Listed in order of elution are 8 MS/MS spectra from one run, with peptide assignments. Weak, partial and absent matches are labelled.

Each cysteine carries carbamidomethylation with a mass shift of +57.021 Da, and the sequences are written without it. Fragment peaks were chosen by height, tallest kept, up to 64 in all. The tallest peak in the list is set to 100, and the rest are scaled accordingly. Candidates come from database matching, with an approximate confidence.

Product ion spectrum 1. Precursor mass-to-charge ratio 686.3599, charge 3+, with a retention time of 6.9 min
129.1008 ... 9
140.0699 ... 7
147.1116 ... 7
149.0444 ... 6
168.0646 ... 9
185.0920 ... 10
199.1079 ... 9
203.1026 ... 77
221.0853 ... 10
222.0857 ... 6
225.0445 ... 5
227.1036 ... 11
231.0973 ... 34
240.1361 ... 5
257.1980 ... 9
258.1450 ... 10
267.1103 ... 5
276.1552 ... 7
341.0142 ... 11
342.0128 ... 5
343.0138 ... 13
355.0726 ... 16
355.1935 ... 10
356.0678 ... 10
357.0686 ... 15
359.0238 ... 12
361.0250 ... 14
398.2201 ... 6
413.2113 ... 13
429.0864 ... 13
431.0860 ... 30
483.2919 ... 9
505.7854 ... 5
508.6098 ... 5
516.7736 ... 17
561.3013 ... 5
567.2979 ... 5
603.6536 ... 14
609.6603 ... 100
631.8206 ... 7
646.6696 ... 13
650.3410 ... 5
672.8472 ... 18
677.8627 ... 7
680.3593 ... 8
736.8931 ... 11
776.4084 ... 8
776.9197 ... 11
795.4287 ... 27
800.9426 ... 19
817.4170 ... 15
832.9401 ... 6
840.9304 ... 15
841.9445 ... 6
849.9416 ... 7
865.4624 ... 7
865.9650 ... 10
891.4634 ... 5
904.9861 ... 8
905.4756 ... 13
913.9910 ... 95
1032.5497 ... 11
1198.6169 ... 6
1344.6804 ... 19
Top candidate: no peptide assigned

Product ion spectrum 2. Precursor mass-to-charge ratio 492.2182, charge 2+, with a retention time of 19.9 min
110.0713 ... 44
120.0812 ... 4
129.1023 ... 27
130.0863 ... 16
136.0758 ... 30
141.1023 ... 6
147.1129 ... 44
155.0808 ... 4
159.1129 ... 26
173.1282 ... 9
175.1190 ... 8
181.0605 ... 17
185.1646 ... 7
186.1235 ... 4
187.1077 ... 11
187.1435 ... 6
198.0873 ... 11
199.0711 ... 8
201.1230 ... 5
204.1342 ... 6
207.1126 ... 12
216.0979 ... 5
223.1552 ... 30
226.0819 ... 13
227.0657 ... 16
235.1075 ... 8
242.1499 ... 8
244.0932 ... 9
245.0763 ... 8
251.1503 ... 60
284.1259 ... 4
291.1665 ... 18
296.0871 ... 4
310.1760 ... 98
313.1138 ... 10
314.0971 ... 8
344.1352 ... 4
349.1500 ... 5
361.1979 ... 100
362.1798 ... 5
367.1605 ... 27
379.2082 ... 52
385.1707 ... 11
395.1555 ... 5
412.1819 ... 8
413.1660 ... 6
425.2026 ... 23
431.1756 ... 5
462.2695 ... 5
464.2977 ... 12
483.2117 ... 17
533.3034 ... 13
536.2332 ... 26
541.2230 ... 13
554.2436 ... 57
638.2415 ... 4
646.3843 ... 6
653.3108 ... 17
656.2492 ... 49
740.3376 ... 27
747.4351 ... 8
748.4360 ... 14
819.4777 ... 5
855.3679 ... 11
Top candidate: QDSVEDYK
Confidence: high, 99%
Could also be: none
Formula: C41H62N10O18
Precursor mass error: -2.5 ppm
Bonds covered: 7 of 7
Protein's organism: Bos taurus
Peptide ends: one end was not made by the enzyme
Annotation:
147.1129	y1
310.1760	y2
425.2026	y3
554.2436	y4
653.3108	y5
740.3376	y6
855.3679	y7
244.0932	b2
129.1023	y1-H2O
130.0863	y1-NH3
536.2332	y4-H2O
226.0819	b2-H2O
227.0657	b2-NH3
313.1138	b3-H2O
314.0971	b3-NH3
412.1819	b4-H2O
413.1660	b4-NH3
541.2230	b5-H2O
656.2492	b6-H2O
216.0979	a2
483.2117	parent-H2O++
159.1129	int(SV-CO)
187.1077	int(SV)
245.0763	int(ED)
431.1756	int(DSVE)
136.0758	Y immonium

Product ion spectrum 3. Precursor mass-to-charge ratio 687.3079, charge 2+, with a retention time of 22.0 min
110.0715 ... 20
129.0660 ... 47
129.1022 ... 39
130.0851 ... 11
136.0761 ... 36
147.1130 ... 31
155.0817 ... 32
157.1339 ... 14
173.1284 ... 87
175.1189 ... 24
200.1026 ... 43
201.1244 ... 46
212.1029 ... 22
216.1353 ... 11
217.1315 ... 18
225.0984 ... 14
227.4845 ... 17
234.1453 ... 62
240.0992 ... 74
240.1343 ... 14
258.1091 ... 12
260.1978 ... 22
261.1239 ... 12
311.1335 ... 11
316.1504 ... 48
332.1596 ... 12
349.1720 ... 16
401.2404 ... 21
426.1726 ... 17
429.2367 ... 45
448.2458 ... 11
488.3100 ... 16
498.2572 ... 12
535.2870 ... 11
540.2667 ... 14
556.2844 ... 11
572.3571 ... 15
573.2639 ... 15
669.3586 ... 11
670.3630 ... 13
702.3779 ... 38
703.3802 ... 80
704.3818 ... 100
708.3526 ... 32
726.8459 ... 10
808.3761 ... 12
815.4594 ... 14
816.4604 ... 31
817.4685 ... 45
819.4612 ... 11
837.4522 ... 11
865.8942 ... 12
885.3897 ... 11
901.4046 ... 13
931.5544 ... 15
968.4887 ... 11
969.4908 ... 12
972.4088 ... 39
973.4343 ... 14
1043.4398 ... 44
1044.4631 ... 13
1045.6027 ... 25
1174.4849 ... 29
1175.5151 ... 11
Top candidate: KASDDLEHEN[Deamidated]SK
Confidence: low, 60%
Could also be: EQDHEQKEDSK selected as M+1 (very low, 10%)
Annotation (best match):
147.1130	y1
234.1453	y2
349.1720	y3
1174.4849	y10
129.1022	y1-H2O
130.0851	y1-NH3
216.1353	y2-H2O
110.0715	H immonium

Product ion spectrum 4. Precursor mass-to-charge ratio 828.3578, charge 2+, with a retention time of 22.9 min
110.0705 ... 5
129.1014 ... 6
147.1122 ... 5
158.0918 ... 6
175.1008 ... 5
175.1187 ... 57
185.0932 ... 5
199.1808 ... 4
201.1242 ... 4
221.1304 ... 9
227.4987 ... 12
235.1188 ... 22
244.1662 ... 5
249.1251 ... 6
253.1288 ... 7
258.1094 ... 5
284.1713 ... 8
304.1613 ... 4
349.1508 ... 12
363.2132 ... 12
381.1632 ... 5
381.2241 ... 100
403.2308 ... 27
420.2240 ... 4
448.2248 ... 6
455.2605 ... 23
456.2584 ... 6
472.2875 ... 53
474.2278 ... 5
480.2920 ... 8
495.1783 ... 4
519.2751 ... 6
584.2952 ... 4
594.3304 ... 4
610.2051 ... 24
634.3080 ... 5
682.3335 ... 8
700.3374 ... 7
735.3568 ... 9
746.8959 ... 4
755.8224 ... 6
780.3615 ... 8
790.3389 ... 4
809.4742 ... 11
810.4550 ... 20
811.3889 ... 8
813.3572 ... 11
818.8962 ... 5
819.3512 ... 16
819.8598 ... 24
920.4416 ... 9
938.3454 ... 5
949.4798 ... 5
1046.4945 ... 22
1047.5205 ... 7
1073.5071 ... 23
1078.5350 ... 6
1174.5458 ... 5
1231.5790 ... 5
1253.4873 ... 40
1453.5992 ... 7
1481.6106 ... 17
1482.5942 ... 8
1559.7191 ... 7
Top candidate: no confident match

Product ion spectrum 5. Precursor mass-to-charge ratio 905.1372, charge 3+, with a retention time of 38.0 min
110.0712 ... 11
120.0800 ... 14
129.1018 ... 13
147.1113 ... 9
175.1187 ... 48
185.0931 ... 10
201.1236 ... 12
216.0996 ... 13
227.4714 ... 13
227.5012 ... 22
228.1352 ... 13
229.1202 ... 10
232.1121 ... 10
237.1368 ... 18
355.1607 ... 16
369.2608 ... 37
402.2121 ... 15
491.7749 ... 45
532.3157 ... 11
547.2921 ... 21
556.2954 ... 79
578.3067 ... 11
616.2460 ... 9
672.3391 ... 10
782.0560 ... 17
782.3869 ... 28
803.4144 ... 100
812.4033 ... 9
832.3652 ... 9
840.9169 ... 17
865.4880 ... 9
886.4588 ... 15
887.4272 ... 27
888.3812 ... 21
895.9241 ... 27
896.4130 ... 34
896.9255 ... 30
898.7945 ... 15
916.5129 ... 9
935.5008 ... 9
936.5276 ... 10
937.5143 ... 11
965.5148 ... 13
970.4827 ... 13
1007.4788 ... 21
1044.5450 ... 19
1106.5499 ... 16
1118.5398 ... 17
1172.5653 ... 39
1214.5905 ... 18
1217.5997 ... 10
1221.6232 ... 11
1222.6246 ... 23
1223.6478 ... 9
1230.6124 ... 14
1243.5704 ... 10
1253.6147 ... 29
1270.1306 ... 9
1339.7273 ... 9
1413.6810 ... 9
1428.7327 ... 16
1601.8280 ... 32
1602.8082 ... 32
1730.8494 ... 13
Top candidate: VLRPPGGGSNFSLGFDEPTEQPVRR selected as M+1
Confidence: fairly high, 90%
Could also be: none
Formula: C119H186N36O37
Bonds covered: 5 of 24
Protein's organism: Bos taurus
Annotation:
175.1187	y1
491.7749	y8++
556.2954	y9++
1172.5653	y22++
369.2608	b3
935.5008	b10
1730.8494	b17
965.5148	y8-NH3
547.2921	y9-H2O++
1413.6810	y12-NH3
898.7945	parent-H2O+++
355.1607	int(EQP)
120.0800	F immonium

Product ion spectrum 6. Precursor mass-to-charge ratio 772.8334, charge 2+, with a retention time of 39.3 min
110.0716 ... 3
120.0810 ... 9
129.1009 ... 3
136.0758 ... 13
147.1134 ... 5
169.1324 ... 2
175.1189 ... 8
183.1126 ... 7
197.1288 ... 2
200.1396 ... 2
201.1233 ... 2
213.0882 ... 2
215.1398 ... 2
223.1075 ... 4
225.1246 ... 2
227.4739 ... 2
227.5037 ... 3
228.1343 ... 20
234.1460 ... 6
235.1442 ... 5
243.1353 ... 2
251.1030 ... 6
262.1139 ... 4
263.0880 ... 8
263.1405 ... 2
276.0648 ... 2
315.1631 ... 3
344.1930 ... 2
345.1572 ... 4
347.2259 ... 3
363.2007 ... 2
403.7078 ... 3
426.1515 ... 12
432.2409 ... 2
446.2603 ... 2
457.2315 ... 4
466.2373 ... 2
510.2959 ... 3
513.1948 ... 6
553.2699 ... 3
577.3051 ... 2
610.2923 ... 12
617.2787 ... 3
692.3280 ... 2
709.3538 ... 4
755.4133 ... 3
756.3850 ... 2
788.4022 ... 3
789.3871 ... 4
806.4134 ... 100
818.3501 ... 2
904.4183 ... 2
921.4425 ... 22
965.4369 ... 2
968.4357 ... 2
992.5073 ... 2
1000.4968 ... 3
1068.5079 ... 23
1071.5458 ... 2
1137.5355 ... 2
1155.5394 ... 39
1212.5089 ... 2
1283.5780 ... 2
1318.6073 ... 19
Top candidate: FNADEFEN[Deamidated]MVAEK
Confidence: medium, 80%
Could also be: none
Annotation:
147.1134	y1
446.2603	y4
577.3051	y5
692.3280	y6
968.4357	y8
1212.5089	y10
262.1139	b2
129.1009	y1-H2O
120.0810	F immonium

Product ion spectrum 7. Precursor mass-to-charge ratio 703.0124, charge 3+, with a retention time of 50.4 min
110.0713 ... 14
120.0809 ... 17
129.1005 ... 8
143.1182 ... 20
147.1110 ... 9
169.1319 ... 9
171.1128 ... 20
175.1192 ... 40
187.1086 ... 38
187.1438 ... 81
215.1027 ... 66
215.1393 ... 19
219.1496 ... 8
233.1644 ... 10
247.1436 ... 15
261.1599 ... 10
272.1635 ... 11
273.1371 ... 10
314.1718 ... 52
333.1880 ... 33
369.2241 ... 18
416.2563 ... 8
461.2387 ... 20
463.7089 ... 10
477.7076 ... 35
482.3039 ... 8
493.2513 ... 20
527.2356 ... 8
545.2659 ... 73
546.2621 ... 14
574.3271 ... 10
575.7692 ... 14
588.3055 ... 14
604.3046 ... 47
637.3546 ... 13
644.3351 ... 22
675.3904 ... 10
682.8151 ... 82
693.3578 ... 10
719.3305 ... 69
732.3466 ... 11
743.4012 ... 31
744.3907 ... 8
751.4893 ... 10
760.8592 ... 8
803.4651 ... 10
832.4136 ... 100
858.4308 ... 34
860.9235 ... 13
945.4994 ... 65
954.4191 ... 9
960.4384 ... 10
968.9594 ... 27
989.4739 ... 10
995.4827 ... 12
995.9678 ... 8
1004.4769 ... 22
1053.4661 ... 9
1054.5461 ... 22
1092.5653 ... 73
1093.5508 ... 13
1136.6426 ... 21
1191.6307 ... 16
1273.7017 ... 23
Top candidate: VASESISLEVPVDVVPDSAR, carrying a calcium ion in place of two protons (+37.947 Da) at an undetermined site
Confidence: fairly high, 90%
Could also be: none
Protein's organism: Bos taurus
Annotation:
175.1192	y1
333.1880	y3
545.2659	y5
273.1371	y5++
644.3351	y6
743.4012	y7
858.4308	y8
1054.5461	y10
760.8592	y14++
860.9235	y16++
968.9594	y18++
1004.4769	y19++
171.1128	b2
1053.4661	b10
960.4384	y18-NH3++
995.4827	y19-H2O++
995.9678	y19-NH3++
143.1182	a2
314.1718	int(VDV)

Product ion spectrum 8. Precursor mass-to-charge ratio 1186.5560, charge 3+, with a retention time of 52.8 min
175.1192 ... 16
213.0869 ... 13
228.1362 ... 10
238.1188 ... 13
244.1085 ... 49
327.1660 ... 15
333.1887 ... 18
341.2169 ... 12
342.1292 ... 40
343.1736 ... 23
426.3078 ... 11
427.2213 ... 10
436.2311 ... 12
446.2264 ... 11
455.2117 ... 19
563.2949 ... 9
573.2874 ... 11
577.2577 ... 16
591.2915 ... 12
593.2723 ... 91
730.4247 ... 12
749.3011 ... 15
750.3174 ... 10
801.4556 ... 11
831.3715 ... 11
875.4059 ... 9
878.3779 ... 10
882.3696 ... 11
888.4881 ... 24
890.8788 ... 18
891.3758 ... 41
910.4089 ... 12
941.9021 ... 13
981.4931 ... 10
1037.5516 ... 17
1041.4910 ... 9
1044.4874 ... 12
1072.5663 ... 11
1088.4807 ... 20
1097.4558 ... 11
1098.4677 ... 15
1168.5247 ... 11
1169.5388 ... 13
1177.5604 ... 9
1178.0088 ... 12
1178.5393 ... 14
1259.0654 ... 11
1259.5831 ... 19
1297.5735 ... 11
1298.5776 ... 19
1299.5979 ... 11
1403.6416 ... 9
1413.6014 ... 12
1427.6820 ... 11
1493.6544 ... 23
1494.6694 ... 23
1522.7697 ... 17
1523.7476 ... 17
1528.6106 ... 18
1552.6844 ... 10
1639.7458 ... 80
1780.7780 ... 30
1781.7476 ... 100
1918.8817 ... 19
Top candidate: LGLGIDEDEVTAEEPSAAVPDEIPPLEGDEDASR + a sodium ion in place of a proton (+21.982 Da) (site open)
Confidence: low, 40%
Could also be: none
Annotation:
175.1192	y1
333.1887	y3
577.2577	y5
749.3011	y7
1088.4807	y10
593.2723	y11++
1427.6820	y13
1639.7458	y15
1259.0654	y24++
1552.6844	y29++
341.2169	b4
1041.4910	b10
1493.6544	b14
1918.8817	b19
1168.5247	y11-NH3
1299.5979	y25-H2O++
228.1362	int(GLG)
327.1660	int(PSAA)
342.1292	int(PDE)
455.2117	int(PDEI)
1494.6694	b14 isotope

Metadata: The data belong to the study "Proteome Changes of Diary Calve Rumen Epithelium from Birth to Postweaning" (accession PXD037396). Species of origin: Bos taurus. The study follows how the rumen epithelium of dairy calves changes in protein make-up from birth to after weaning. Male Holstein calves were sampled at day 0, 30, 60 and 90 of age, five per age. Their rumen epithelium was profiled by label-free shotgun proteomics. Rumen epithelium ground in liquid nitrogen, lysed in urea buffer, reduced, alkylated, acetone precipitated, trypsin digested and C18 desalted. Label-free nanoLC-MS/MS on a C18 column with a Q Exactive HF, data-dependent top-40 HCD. Proteolysis: trypsin. These are HCD spectra acquired on Q Exactive HF.